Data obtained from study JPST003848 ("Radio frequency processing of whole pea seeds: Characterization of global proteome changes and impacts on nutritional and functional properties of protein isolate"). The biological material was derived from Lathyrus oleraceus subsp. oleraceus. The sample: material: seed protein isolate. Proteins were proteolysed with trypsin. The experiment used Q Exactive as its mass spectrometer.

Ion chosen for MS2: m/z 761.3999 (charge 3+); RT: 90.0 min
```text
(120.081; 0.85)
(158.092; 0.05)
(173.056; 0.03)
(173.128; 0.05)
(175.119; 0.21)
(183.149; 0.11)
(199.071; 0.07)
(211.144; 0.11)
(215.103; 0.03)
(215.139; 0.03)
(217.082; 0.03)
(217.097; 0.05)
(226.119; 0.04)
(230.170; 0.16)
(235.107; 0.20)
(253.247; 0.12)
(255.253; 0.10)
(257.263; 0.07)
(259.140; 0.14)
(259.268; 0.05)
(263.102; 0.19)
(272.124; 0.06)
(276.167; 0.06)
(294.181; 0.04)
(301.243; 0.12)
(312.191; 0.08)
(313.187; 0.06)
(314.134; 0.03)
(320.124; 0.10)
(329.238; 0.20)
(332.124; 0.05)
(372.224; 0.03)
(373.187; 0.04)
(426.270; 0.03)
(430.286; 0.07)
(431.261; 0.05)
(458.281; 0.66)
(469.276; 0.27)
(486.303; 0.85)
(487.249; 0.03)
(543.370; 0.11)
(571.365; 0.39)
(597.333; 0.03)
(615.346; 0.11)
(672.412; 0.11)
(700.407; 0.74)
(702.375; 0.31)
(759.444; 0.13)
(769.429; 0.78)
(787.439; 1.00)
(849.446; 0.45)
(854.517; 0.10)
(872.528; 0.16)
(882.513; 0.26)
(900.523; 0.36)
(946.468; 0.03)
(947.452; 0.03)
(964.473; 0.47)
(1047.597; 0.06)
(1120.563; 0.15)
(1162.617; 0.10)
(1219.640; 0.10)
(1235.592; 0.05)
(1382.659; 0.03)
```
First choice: [TMT6plex]-VEIESLFDGVDFSEPLTR
Estimated confidence: very high, 99%
PTMs: a TMT 6/10/11-plex tag on the N-terminus
Formula: C100[13C]4H161N22[15N]O34
Precursor mass error: +4.3 ppm
Matched intensity: 93%
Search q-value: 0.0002
Measured neutral mass: 2281.178 Da
Interpreted peaks:
120.081	Imm-F
158.092	y1-NH3
173.056	internal DG
175.119	y1
183.149	internal PL-CO
199.071	internal ES-H2O
211.144	internal PL
215.103	internal VD
215.139	internal LT
217.082	internal ES
217.097	internal FS-H2O
230.170	cleaved tag
235.107	internal FS
259.140	y2-NH3
263.102	internal FD
272.124	internal DGV
276.167	y2
294.181	internal PLT-H2O
301.243	a1
312.191	internal PLT
314.134	internal SEP
320.124	internal FDG
329.238	b1
372.224	y3-NH3
430.286	a2
458.281	b2
469.276	y4-NH3
486.303	y4
543.370	a3
571.365	b3
597.333	y5-H2O
615.346	y5
672.412	a4
700.407	b4
702.375	y6
759.444	a5
769.429	b5-H2O
787.439	b5
849.446	y7
872.528	a6
882.513	b6-H2O
900.523	b6
946.468	y8-H2O
947.452	y8-NH3
964.473	y8
1047.597	b7
1120.563	y10
1162.617	b8
1219.640	b9
1235.592	y11
1382.659	y12